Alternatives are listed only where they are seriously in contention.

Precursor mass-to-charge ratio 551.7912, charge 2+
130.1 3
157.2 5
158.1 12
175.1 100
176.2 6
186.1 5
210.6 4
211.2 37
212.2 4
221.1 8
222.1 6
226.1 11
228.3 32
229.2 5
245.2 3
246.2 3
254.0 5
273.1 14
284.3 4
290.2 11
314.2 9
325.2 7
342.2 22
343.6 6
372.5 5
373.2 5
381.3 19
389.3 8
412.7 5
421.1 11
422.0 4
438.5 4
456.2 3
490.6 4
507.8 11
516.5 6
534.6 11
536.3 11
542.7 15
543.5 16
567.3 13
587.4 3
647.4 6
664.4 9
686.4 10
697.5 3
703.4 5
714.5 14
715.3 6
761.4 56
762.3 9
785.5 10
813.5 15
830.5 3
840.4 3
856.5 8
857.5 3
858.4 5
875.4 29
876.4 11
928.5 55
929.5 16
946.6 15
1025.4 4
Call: ARNPQFVDR
Confidence in the match: near certain
Other contenders: -
Modifications: none
Formula: C47H75N17O14
Calculated mass: 1101.5679 Da
Precursor mass error: -0.1 ppm
Share of listed intensity explained: 74%
Backbone bonds with an ion: 8 of 8
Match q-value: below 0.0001
From protein: Glycine dehydrogenase (decarboxylating) (gcvP, A0QYF7)
Taxon: Mycolicibacterium smegmatis
Stretches of unproven order: none
Assigned peaks: 175.1 y1, 290.2 y2, 389.3 y3, 536.3 y4, 664.4 y5, 761.4 y6, 381.3 y6²⁺, 875.4 y7, 516.5 y8²⁺, 228.3 b2, 342.2 b3, 567.3 b5, 714.5 b6, 813.5 b7, 928.5 b8, 157.2 y1-H2O, 158.1 y1-NH3, 273.1 y2-NH3, 647.4 y5-NH3, 858.4 y7-NH3, 211.2 b2-NH3, 325.2 b3-NH3, 697.5 b6-NH3, 314.2 a3, 686.4 a6, 785.5 a7, 542.7 parent-H2O²⁺, 715.3 b6+i, 762.3 y6+i, 876.4 y7+i, 929.5 b8+i

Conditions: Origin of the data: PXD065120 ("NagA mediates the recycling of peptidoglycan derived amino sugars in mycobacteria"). Origin (species): Mycolicibacterium smegmatis. Sample conditions: material: whole cells; medium: Middlebrook 7H9; time: mid-exponential phase (OD600 0.8); genotype: nagA deletion mutant. The proteins underwent trypsin digestion. MS/MS acquired on Orbitrap Fusion. The fragment scans are low resolution (about ±0.5 m/z).